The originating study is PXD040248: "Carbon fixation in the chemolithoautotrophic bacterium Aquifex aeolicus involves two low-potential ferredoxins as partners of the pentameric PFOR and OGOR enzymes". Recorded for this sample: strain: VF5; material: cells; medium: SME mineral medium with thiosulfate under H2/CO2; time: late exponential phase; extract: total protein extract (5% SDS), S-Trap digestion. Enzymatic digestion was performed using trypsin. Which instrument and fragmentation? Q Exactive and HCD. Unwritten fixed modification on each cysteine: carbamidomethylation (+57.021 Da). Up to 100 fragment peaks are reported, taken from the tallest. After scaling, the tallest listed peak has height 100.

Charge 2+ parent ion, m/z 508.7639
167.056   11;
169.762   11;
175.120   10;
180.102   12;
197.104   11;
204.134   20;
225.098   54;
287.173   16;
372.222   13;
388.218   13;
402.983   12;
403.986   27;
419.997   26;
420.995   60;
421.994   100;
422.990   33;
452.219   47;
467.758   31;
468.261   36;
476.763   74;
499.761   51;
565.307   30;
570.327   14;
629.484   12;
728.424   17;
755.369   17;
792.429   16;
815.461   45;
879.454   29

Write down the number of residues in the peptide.
It has 9 residues.

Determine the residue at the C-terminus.
K, lysine.

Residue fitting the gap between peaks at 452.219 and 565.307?
The step is 113.088; leucine or isoleucine (L/I) has residue mass 113.084 and matches it.

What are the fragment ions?
204.134 = y2; 792.429 = y7; 879.454 = y8; 225.098 = b2; 452.219 = b4; 565.307 = b5; 388.218 = y4-CH4SO; 728.424 = y7-CH4SO; 815.461 = y8-CH4SO; 197.104 = a2; 476.763 = parent-CH4SO²⁺; 499.761 = parent-H2O²⁺

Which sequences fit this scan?
HSQVITM[+15.9949]GK
Confidence in the match: confident

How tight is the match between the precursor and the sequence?
Theoretical m/z = 508.7633, thus error = +1.2 ppm.

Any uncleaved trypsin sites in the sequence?
No missed cleavages.

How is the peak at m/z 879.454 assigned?
What appears at m/z 879.454 is y8, namely the last 8 residues (SQVITMGK), charge 1+.